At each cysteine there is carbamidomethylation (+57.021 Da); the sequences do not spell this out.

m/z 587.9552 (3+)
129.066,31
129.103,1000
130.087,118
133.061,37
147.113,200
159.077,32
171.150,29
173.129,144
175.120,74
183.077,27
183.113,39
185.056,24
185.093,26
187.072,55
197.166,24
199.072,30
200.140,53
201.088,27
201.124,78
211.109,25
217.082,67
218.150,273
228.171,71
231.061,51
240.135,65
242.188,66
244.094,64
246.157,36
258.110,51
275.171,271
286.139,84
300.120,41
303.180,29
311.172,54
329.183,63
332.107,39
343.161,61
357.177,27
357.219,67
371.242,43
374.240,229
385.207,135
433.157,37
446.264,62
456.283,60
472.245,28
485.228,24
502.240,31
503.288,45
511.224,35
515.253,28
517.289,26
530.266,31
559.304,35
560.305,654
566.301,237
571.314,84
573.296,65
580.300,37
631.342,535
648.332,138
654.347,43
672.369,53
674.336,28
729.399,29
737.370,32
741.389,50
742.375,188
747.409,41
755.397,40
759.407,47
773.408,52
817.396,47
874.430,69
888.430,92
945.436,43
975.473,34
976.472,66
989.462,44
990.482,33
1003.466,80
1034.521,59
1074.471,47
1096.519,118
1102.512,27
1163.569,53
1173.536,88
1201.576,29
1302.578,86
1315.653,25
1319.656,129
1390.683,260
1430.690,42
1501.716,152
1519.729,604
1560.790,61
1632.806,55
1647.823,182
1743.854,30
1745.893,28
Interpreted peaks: y1 +K 147.113; y2 +A 218.150; y3 +G 275.171; y4 +V 374.240; y5 +E 503.288; y6 +G 560.305; y7 +A 631.342; y8 +Q 759.407; y9 +D 874.430; y10 +D 989.462; b2 +VK 228.171; b3 +E 357.219; b4 +V 456.283; b5 +D 571.314; b6 +T 672.369; b7 +T 773.408; b8 +D 888.430; b9 +D 1003.466; b9^2 502.240; y1-H2O 129.103; y1-NH3 130.087; y2-H2O 200.140; y2-NH3 201.124; y8-H2O 741.389; y8-NH3 742.375; y12-H2O 1173.536; b6-H2O 654.347; b7-H2O 755.397; a9 975.473; AGE internal 258.110; GEV internal 286.139; GEVG internal 343.161; AGEV internal 357.177; DTTD internal 433.157; KEVD internal 472.245
Ranking: {"VKEVDTTDDQAGEVGAK": "99%"}
Modified residues: none
Molecular formula: C72H120N20O31
Calculated monoisotopic mass: 1760.8428 Da
Precursor error: +0.5 ppm
From protein: Nitrite reductase [NAD(P)H] (SMACR_03842, A0A8S9A529)
Protein's organism: Sordaria macrospora
Neutral mass: 1760.844 Da

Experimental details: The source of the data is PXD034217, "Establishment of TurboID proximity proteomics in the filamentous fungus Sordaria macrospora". The sample comes from Sordaria macrospora. The study establishes TurboID-based proximity labeling (BioID) in the filamentous fungus Sordaria macrospora, using the STRIPAK complex interactor SCI1 as bait. Four biological replicates of a deletion strain complemented with SCI1-TurboID and four of a control strain expressing free TurboID were biotin-boosted, and biotinylated proteins were affinity-enriched and quantified label-free. Conditions of this sample: material: mycelium; medium: Sordaria Westergaard's medium with 50 nM biotin and 40 mg/L arginine; time: 4 days growth; treatment: biotin boost 10 µM, 30 min; extract: biotin affinity purification (Strep-Tactin). The protein sample was treated with trypsin for digestion. The data come from Q Exactive HF. Charge deconvolution was applied to those fragments whose charge was readable.